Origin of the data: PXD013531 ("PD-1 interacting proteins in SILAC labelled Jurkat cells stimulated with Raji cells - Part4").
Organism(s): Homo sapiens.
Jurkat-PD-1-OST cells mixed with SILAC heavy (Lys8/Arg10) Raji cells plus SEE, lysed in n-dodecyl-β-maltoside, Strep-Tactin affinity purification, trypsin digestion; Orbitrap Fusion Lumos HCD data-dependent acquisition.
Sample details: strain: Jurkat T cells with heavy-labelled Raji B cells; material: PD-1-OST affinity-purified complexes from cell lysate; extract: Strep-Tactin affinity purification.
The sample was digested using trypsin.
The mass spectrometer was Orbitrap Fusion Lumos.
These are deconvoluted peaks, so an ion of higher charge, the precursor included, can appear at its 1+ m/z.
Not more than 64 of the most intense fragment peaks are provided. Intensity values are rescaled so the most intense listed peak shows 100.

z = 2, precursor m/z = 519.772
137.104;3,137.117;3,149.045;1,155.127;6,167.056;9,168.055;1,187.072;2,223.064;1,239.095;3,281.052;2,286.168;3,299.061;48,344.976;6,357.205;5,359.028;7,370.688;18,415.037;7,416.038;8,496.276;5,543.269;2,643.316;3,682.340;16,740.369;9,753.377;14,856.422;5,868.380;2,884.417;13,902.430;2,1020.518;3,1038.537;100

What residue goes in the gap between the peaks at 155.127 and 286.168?
The residue mass of methionine (M) is 131.040, which matches the gap of 131.041.

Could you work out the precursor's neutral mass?
With 1.00728 as the proton mass, (m/z − 1.00728) × 2 = 1037.529 Da.

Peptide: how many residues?
Residues: 9.

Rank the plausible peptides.
R[Label:13C(6)15N(4)]LTDADAMK[Label:13C(6)15N(2)] - almost certain

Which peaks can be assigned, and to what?
m/z 137.117: y1-H2O
m/z 155.127: y1
m/z 286.168: y2
m/z 357.205: y3
m/z 496.276: b4
m/z 543.269: y5
m/z 682.340: b6
m/z 753.377: b7
m/z 856.422: a8
m/z 884.417: b8
m/z 1038.537: prec